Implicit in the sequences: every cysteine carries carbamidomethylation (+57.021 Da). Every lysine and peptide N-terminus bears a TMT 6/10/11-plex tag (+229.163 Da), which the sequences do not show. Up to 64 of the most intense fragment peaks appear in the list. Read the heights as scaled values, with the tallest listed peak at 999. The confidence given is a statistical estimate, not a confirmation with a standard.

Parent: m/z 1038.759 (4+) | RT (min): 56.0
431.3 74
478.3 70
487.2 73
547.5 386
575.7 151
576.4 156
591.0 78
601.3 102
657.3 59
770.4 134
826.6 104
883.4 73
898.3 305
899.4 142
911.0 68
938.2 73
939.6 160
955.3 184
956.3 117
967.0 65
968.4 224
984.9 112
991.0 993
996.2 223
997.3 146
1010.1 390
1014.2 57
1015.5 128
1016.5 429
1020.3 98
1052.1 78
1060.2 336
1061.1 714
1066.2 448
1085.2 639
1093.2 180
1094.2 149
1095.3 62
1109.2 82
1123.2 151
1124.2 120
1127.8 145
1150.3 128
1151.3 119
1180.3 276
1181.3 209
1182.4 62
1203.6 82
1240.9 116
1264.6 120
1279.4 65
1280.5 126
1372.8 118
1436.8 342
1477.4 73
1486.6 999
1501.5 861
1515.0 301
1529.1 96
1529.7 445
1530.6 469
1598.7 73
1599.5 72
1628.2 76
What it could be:
* AGEP[Oxidation]GLQGPAGPP[Oxidation]GEKGEPGDDGPSGAEGPP[Oxidation]GPQGLAGQR - 50%
* AGEP[Oxidation]GLQGPAGPPGEKGEP[Oxidation]GDDGPSGAEGPP[Oxidation]GPQGLAGQR - 15%
Positional isomers that this scan does not fully resolve.
Peak identities for the leading candidate: 575.7 (y12++), 601.3 (y6), 657.3 (b5), 770.4 (b6), 883.4 (y9), 898.3 (b7), 899.4 (b7 iso1), 938.2 (b8-NH3), 939.6 (y20++), 955.3 (b8), 956.3 (b8 iso1), 968.4 (y21++), 996.2 (y10), 997.3 (y10 iso1), 1016.5 (y22++), 1052.1 (b9), 1060.2 (b18++), 1085.2 (y33+++), 1093.2 (y11), 1094.2 (y11 iso1), 1123.2 (b10), 1124.2 (b10 iso1), 1150.3 (y12), 1180.3 (b11), 1181.3 (b11 iso1), 1279.4 (y13), 1436.8 (b27++), 1486.6 (y29++), 1501.5 (b28++), 1515.0 (y30++), 1530.6 (b29++)

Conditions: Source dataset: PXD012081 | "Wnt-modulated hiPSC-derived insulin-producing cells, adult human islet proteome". Sample: Homo sapiens. Cells and islets lysed, FASP digestion, TMT 11-plex labelling, offline basic pH reversed-phase fractionation into 12 fractions; nanoLC (Accucore C18, 2.5 h gradient) on Orbitrap Fusion with multi-notch SPS-MS3 quantification. Conditions of this sample: run type: fraction series; material: hiPSC-derived pancreatic endocrine cells and adult pancreatic islets (mixed in TMT pool); extract: basic pH reversed-phase peptide fraction. Proteins were cut into peptides with trypsin. Instrument and fragmentation method: Orbitrap Fusion, CID. Expect fragment mass errors of up to 0.5 m/z.